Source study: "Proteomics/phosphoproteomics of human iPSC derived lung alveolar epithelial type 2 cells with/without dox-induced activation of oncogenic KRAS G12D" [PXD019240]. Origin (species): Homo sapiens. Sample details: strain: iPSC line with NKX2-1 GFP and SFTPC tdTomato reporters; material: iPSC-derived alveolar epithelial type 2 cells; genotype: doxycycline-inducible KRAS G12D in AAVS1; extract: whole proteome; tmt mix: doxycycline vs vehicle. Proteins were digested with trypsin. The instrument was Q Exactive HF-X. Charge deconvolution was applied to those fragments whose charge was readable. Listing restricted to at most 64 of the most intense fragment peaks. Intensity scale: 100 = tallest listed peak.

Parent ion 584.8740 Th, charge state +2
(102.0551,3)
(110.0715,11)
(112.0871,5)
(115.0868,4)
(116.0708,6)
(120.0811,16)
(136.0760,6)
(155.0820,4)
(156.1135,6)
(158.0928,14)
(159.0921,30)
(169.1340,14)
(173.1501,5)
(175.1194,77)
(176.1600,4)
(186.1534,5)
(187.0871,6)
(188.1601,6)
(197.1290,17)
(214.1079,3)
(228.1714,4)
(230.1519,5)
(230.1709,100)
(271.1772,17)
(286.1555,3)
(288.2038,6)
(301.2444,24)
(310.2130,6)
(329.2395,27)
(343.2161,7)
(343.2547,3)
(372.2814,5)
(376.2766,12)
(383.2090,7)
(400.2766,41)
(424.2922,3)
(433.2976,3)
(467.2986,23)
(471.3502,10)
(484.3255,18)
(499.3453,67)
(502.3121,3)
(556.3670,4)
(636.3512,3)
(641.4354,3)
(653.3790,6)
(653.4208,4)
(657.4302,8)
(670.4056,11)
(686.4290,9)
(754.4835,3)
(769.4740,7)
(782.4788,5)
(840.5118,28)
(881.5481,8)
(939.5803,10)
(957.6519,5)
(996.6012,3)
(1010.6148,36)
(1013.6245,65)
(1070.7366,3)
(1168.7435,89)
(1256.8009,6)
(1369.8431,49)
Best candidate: [TMT6plex]-VAVWPVLR [99%]
Elemental formula: C54[13C]4H94N13[15N]O11
Calculated mass: 1167.7331 Da
Mass error: +0.3 ppm
Share of listed intensity explained: 67%
Bonds covered: 7 of 7
Organism: Homo sapiens
Stretches of unproven order: none
Peaks accounted for: y1+ at 175.1194; y2+ at 288.2038; y4+ at 484.3255; y5+ at 670.4056; y6+ at 769.4740; y7+ at 840.5118; b1+ at 329.2395; b2+ at 400.2766; b3+ at 499.3453; b5+ at 782.4788; b6+ at 881.5481; y1-NH3+ at 158.0928; y2-NH3+ at 271.1772; y4-NH3+ at 467.2986; y5-NH3+ at 653.3790; a1+ at 301.2444; a2+ at 372.2814; a3+ at 471.3502; a5+ at 754.4835; parent+ at 1168.7435; int(PV-CO) at 169.1340; int(PV) at 197.1290; int(VW) at 286.1555; int(PVL) at 310.2130; int(VWP) at 383.2090; imm R-NH3 at 112.0871; imm W at 159.0921; tag ion at 230.1709